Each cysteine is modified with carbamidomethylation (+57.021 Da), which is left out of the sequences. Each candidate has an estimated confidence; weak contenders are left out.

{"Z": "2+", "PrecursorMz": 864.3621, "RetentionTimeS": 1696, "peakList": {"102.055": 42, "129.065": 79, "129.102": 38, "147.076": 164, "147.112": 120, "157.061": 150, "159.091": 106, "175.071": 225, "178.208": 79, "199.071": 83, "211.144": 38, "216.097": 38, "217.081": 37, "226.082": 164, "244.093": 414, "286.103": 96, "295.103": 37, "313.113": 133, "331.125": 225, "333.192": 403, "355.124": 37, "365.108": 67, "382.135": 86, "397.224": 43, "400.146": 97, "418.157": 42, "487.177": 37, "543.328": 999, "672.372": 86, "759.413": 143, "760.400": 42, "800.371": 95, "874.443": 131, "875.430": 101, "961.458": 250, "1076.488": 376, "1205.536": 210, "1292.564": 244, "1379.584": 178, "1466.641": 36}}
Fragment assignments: y1 at 147.112, y2 at 333.192, y4 at 543.328, y5 at 672.372, y6 at 759.413, y7 at 874.443, y8 at 961.458, y9 at 1076.488, y10 at 1205.536, y11 at 1292.564, y12 at 1379.584, y13 at 1466.641, b2 at 175.071, y1-H2O at 129.102, b2-H2O at 157.061, b3-H2O at 244.093, b4-H2O at 331.125, b5-H2O at 418.157, a2 at 147.076, int(SE-H2O) at 199.071, int(PL) at 211.144, int(SE) at 217.081, int(PLW) at 397.224, immonium E at 102.055, immonium W at 159.091
Peptide: SSSSSSEDSDSEPLWK
Probability: 0.99
Could also be: none in contention
Modified residues: none
Matched intensity: 80%
Neutral mass: 1726.710 Da
Order taken from the database: P13-L14

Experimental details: The sample: run type: standard; material: synthetic tryptic peptide pool. Spectra were recorded on Orbitrap Fusion ETD using HCD fragmentation. No biological sample was used; the peptides were synthesised.